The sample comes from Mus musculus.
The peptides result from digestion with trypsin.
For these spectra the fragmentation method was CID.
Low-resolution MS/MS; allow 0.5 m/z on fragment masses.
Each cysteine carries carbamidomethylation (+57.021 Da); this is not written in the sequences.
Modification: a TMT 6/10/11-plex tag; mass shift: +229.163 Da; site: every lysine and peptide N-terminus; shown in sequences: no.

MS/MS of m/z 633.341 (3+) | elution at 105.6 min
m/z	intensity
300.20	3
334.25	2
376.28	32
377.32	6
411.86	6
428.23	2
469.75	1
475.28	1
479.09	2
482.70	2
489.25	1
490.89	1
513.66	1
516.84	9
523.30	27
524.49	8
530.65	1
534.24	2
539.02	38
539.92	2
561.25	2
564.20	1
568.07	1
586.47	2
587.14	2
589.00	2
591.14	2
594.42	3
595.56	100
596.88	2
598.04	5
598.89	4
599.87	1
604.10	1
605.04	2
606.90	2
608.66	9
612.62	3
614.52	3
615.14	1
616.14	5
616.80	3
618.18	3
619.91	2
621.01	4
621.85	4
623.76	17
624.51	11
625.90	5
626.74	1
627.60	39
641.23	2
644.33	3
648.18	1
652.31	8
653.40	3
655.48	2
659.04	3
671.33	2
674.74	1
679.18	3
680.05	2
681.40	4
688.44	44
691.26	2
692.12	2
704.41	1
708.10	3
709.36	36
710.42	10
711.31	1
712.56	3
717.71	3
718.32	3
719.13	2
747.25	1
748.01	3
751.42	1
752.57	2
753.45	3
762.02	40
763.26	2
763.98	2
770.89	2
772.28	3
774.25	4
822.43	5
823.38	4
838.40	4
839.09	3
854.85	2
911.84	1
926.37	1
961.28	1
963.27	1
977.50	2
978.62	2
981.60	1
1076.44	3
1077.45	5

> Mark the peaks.
y1 +K = 376.28 | y2 +F = 523.30 | y3 +E = 652.31 | y4 +G = 709.36 | y5 +L = 822.43 | y10++ = 655.48 | b9 = 1076.44 | b9++ = 539.02 | b10++ +L = 595.56 | b11++ +G = 623.76 | b12++ +E = 688.44 | b13++ +F = 762.02 | p-H2O+++ = 627.60 | y1 isotope = 377.32 | y2 isotope = 524.49 | y3 isotope = 653.40 | y4 isotope = 710.42

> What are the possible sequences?
1) SGTNMGEGLLGEFK [confident]

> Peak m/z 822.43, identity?
The ion observed at m/z 822.43 is y5. It represents the last 5 residues (LGEFK), charge 1+.

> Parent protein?
Diacylglycerol kinase epsilon (Dgke, Q9R1C6), residues 225 to 238; the same sequence is also encoded elsewhere (other genes: 1).

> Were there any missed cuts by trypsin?
It has none.